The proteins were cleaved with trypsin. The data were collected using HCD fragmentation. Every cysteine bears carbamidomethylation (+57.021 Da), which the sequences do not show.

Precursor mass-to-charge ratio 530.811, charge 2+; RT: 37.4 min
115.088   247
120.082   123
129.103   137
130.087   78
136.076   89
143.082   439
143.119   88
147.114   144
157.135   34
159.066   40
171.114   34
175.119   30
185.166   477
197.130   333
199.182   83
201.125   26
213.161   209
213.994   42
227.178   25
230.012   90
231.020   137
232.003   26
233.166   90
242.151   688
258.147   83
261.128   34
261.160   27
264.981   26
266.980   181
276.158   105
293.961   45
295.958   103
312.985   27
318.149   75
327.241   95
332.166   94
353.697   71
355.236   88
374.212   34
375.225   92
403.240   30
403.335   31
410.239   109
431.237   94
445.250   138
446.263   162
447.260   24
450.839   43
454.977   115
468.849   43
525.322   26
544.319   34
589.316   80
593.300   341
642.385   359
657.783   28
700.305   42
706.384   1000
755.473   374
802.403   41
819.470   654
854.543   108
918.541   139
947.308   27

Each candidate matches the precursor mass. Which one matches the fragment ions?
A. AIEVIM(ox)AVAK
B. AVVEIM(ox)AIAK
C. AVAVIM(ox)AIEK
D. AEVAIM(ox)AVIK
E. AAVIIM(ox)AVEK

E
Number of matched b and y ions: 1 for A, 2 for B, 6 for C, 1 for D and 13 for E.

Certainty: very high, 99%
Annotated peaks:
147.114 y1
276.158 y2
375.225 y3
446.263 y4
593.300 y5
706.384 y6
353.697 y6++
819.470 y7
410.239 y7++
918.541 y8
143.082 b2
242.151 b3
355.236 b4
129.103 y1-H2O
130.087 y1-NH3
258.147 y2-H2O
642.385 y6-CH4SO
755.473 y7-CH4SO
854.543 y8-CH4SO
115.088 a2
327.241 a4
143.119 int AV-CO
171.114 int AV
185.166 int VI-CO
199.182 int II-CO
213.161 int VI
227.178 int II
261.128 int IM(ox)
318.149 int M(ox)AV
332.166 int IM(ox)A
374.212 int IIM(ox)
431.237 int IM(ox)AV
445.250 int IIM(ox)A